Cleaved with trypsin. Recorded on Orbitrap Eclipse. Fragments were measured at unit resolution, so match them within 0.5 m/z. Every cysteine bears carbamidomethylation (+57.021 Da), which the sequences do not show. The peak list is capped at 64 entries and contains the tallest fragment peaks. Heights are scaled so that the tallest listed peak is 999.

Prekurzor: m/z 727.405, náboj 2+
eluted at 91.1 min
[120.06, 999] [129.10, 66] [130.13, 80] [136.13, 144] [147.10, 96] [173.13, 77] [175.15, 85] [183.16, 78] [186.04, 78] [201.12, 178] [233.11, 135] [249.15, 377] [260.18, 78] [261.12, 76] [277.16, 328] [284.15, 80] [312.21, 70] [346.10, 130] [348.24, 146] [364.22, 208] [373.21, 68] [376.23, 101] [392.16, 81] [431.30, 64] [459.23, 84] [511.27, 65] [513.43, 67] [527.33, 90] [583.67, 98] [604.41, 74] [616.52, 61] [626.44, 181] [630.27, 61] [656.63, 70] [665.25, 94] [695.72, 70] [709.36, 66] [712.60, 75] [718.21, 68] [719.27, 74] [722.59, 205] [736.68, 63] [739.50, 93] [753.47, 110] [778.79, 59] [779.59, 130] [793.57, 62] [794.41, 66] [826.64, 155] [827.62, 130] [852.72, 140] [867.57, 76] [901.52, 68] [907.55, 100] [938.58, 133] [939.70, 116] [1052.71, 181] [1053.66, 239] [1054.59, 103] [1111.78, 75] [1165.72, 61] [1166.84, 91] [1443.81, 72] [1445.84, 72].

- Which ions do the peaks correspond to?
  175.15: y1
626.44: y5
739.50: y6
826.64: y7
939.70: y8
1111.78: y10
1053.66: b10
1166.84: b11
722.59: y6-NH3
604.41: y11-H2O++
907.55: b9-H2O
201.12: a2
1054.59: b10 13C

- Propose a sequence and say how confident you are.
  DLNGDLSLPQLLR [99%]